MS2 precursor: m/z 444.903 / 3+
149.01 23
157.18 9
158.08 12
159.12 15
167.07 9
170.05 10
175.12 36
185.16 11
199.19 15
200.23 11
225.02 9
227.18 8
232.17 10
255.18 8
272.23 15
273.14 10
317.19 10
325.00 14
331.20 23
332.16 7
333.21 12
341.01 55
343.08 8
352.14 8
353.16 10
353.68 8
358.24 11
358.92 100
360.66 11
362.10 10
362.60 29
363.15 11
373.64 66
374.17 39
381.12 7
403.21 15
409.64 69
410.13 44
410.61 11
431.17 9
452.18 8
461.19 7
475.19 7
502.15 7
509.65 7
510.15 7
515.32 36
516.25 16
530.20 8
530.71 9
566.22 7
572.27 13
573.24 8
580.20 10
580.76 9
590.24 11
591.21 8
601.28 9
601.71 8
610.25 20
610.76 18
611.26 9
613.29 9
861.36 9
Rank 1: IAQVPVGDALVGR with a calcium ion in place of two protons (+37.947 Da) (unlocalised)
Confidence in the match: 0.90
Protein: ATP synthase subunit alpha (atpA, Q112Z6) | Measured neutral mass: 1331.687 Da
Fragment matches:
m/z 158.08: y1-NH3
m/z 167.07: b2-H2O
m/z 175.12: y1
m/z 185.16: b2
m/z 232.17: y2
m/z 331.20: y3
m/z 333.21: b7 2+
m/z 363.15: y7 2+
m/z 409.64: b8 2+
m/z 452.18: y9-H2O 2+
m/z 461.19: y9 2+
m/z 515.32: y5
m/z 516.25: y5 M+1
m/z 610.25: y12 2+

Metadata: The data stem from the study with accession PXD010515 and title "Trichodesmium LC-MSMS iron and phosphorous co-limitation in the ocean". Species of origin: Trichodesmium erythraeum IMS101. Conditions of this sample: strain: IMS101. The protein sample was treated with trypsin for digestion. The data come from Orbitrap Fusion. Fragment m/z values are accurate only to about 0.5.